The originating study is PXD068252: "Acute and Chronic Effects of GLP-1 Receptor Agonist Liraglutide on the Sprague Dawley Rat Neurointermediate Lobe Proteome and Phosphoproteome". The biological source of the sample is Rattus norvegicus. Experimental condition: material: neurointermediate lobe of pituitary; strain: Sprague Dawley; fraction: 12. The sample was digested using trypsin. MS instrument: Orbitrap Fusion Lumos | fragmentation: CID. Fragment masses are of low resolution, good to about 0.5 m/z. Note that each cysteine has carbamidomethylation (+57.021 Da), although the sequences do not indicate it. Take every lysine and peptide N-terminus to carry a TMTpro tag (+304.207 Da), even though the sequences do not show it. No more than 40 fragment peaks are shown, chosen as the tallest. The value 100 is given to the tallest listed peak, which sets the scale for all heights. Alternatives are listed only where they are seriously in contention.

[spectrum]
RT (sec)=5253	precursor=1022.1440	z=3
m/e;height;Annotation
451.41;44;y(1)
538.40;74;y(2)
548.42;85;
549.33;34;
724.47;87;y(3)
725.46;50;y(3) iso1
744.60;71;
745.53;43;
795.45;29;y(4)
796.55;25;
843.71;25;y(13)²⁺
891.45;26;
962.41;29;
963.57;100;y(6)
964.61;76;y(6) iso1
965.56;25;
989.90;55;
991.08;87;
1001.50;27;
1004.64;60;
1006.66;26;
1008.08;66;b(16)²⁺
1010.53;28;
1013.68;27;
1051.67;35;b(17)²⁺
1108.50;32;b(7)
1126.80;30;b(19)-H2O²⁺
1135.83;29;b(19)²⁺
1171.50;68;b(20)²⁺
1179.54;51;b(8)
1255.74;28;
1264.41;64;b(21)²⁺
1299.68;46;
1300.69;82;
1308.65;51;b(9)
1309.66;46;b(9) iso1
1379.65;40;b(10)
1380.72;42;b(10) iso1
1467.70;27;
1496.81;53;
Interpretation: QCLEDSAAEASGDCDTSPAAWSK
How sure: 90%
Could also be: none close
PTMs: only the fixed ones; Calculated monoisotopic mass: 3063.4047 Da; Intensity explained: 54%; Bond coverage: 10 of 22; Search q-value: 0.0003; Protein match: ATP-dependent DNA helicase Q1 (Recql, Q6AYJ1); Protein's organism: Rattus norvegicus; Measured neutral mass: 3063.410 Da